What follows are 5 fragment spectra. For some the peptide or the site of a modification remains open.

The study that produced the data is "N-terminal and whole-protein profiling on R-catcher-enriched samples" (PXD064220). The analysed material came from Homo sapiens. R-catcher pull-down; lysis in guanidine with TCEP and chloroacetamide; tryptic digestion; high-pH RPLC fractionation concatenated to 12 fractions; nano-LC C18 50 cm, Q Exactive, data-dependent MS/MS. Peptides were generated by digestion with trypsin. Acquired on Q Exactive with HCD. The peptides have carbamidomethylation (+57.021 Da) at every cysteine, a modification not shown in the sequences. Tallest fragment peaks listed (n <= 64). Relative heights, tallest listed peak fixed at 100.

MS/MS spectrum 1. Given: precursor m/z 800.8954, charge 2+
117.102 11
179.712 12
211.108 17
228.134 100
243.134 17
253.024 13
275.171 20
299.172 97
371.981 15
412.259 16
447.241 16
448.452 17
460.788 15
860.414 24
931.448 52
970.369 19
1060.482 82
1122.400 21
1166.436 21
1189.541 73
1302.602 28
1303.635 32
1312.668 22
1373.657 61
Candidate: none found

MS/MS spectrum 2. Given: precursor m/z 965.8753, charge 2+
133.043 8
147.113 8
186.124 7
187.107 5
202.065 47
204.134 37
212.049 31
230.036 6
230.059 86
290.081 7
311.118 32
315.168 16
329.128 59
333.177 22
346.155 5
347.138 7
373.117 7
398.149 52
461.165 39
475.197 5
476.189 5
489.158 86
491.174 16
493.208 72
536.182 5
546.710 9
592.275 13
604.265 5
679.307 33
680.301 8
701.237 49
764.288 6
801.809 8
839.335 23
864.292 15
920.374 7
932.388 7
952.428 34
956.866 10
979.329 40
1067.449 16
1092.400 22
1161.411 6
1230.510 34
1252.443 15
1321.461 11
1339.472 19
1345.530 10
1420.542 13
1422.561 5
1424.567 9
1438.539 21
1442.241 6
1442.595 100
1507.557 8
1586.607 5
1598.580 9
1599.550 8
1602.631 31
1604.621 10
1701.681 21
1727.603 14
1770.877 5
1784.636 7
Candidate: CS(-h2o)VCPDYDLCSVCEGK - 0.90
Share of listed intensity explained: 89%; Protein: Sequestosome-1 (SQSTM1, Q13501); Order not fixed by the main ion series: C1-S2
Ions assigned: {"133.043": "a1", "147.113": "y1", "186.124": "y2-18", "187.107": "y2-17", "202.065": "a2", "204.134": "y2", "212.049": "b2-18", "230.059": "b2", "290.081": "int. CE", "311.118": "b3-18", "315.168": "y3-18", "329.128": "b3", "333.177": "y3", "347.138": "int. CSV", "373.117": "int. CPD", "461.165": "a4", "475.197": "y4-18", "489.158": "b4", "491.174": "int. PDYD", "493.208": "y4", "536.182": "int. CPDY", "592.275": "y5", "604.265": "int. PDYDL", "679.307": "y6", "701.237": "b6", "764.288": "int. PDYDLC", "801.809": "y13^2", "839.335": "y7", "864.292": "b7", "952.428": "y8", "956.866": "precursor-18^2", "979.329": "b8", "1067.449": "y9", "1092.400": "b9", "1230.510": "y10", "1252.443": "b10", "1321.461": "b11-18", "1339.472": "b11", "1345.530": "y11", "1420.542": "b12-18", "1424.567": "y12-18", "1438.539": "b12", "1442.595": "y12", "1598.580": "b13", "1602.631": "y13", "1701.681": "y14", "1727.603": "b14", "1784.636": "b15"}

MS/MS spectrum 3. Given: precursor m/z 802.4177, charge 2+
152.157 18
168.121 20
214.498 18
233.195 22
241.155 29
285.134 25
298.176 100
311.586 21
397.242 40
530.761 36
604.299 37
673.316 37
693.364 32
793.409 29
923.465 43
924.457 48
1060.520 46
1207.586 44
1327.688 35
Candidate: (fo)-LVGVFHTEYGALNR - 0.40
Ions assigned: {"241.155": "b2", "285.134": "int. FH", "298.176": "b3", "397.242": "b4", "530.761": "y9^2", "604.299": "y10^2", "693.364": "y6", "793.409": "precursor-18^2", "923.465": "y8", "1060.520": "y9", "1207.586": "y10"}

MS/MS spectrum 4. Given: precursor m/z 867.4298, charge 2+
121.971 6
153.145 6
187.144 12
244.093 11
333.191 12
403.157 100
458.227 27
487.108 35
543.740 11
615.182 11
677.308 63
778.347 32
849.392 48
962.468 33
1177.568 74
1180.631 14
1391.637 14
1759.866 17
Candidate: TLQDVGSALATPCSSAR - 0.99
Share of listed intensity explained: 62%; Protein: Corrinoid adenosyltransferase MMAB (MMAB, Q96EY8); Order not fixed by the main ion series: T1-Q3, G6-A8, P12-S14, S15-R17
Ions assigned: {"187.144": "a2", "244.093": "int. QD", "333.191": "y3", "458.227": "b4", "677.308": "y6", "778.347": "y7", "849.392": "y8", "962.468": "y9", "1177.568": "y12", "1391.637": "y14"}

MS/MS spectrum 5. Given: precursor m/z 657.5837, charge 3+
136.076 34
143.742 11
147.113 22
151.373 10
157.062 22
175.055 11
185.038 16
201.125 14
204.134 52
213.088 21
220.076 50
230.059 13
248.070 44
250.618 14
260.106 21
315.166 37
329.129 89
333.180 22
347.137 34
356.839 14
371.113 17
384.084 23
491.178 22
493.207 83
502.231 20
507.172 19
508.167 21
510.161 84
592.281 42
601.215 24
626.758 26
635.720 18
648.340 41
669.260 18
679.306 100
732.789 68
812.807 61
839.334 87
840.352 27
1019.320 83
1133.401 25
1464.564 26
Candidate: CSVCPDYDLCSVCEGK plus a sodium ion in place of a proton (+21.982 Da), site not determined - 0.90
Protein: Sequestosome-1 (SQSTM1, Q13501)
Ions assigned: {"136.076": "imm Y", "147.113": "y1", "204.134": "y2", "213.088": "int. PD", "220.076": "a2", "230.059": "b2-18", "248.070": "b2", "260.106": "int. VC", "315.166": "y3-18", "329.129": "b3-18", "333.180": "y3", "347.137": "b3", "493.207": "y4", "507.172": "b4", "592.281": "y5", "626.758": "y10^2", "679.306": "y6", "732.789": "y12^2", "812.807": "y13^2", "839.334": "y7", "1019.320": "b8", "1464.564": "y12"}